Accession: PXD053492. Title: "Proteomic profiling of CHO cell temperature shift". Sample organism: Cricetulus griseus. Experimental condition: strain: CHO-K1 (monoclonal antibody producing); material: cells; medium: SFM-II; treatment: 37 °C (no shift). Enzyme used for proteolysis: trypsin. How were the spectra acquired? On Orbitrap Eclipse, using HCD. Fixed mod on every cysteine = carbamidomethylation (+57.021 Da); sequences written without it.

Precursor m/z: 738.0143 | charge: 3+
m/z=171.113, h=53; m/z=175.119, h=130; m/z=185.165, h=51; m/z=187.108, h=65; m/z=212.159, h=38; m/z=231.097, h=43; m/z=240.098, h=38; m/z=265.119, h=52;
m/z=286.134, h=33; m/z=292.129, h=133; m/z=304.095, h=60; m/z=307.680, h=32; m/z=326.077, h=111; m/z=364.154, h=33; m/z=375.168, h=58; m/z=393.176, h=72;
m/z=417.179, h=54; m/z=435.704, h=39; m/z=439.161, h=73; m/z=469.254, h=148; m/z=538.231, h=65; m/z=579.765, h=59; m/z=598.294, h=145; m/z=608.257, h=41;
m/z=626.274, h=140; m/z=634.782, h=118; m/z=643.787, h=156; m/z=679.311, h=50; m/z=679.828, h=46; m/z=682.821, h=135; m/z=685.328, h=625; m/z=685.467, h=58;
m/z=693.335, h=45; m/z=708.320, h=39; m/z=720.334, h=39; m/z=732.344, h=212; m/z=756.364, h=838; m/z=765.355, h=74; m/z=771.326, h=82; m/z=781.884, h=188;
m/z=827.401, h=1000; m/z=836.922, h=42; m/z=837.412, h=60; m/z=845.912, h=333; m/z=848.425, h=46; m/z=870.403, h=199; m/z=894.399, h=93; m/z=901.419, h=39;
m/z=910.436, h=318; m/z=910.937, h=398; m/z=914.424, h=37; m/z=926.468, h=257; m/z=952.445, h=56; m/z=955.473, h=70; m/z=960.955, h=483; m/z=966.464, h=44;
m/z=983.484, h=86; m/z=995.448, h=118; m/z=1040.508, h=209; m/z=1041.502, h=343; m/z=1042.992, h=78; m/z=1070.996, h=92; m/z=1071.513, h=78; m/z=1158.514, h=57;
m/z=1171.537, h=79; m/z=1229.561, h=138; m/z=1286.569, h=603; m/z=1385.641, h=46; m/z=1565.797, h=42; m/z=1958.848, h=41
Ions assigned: nothing assigned
Top hit: none found
Neutral mass: 2211.021 Da